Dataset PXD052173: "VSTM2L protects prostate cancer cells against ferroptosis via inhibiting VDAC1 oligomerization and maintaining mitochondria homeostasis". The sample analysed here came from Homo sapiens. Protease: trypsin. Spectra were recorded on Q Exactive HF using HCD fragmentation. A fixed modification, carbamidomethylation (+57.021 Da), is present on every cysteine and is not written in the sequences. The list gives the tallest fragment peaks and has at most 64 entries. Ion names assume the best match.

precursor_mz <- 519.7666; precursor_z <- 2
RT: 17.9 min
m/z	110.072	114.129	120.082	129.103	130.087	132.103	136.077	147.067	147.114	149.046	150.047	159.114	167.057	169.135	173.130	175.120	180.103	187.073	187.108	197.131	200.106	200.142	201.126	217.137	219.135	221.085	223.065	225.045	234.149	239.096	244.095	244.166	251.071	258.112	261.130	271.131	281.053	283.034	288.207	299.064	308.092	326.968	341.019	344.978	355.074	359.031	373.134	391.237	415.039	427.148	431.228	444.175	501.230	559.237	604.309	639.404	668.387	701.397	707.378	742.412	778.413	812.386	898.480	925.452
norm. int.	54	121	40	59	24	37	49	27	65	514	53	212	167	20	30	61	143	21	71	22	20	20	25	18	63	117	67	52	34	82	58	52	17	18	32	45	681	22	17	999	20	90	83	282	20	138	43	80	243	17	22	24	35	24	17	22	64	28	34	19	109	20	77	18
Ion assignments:
147.114	y1
391.237	y3
707.378	y6
778.413	y7
925.452	y8
261.130	b2
129.103	y1-H2O
130.087	y1-NH3
197.131	b2-CH4SO
120.082	immonium F
Best candidate: LM(+15.99)ASTQPFK
Probability: 90%
Molecular formula: C46H75N11O14S | Intensity explained: 8% | Cleavages seen: 5 of 8 | Protein: Poly(A)-specific ribonuclease PARN (PARN, O95453) | Position in protein: 327-335 | Stretches of unproven order: S4-Q6, P7-F8